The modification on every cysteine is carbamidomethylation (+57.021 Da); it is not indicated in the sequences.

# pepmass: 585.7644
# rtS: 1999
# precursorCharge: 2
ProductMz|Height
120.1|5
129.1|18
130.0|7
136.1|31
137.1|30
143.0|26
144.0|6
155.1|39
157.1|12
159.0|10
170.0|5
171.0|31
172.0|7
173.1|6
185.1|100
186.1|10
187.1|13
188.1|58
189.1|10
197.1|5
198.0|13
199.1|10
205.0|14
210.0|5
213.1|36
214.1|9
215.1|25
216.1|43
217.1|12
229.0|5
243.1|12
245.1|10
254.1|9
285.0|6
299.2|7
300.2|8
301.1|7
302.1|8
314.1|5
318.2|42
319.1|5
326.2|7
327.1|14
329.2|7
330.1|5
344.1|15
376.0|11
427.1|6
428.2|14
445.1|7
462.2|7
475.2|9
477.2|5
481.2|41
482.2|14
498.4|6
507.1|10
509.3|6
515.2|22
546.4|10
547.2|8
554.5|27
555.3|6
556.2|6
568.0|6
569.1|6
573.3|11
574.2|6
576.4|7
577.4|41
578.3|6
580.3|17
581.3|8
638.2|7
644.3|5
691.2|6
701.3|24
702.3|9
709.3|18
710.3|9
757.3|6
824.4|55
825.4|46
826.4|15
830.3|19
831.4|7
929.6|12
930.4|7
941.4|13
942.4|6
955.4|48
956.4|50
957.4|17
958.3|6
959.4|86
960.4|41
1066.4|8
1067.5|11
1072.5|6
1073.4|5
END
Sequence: NTMDEVYYK(+8)
Posterior probability: 99%
Modified residues: a heavy SILAC label on K9
Elemental formula: C45[13C]6H75N9[15N]2O18S
Calculated mass: 1169.5154 Da
Cleavages seen: 7 of 8
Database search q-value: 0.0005
Protein match: Rab GDP-dissociation inhibitor (GDI1, P39958)
Position in protein: 174-182
Order taken from the database: N1-T2
Peak assignments:
- y1 +K(+8), 155.1
- y2 +Y, 318.2
- y3 +Y, 481.2
- y4 +V, 580.3
- y5 +E, 709.3
- y6 +D, 824.4
- y7 +M, 955.4
- b2 +NT, 216.1
- b4 +MD, 462.2
- y2-H2O, 300.2
- y5-H2O, 691.2
- b2-H2O, 198.0
- b3-H2O, 329.2
- b4-NH3, 445.1
- a2, 188.1
- Imm-Y, 136.1
- y3 13C, 482.2
- y4 13C, 581.3
- y5 13C, 710.3

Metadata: Species of origin: Saccharomyces cerevisiae. Sample conditions: material: chromatin fraction. Protease used: trypsin. Mass spectrometer: Orbitrap Fusion. Fragmentation method: HCD. Expect fragment mass errors of up to 0.5 m/z.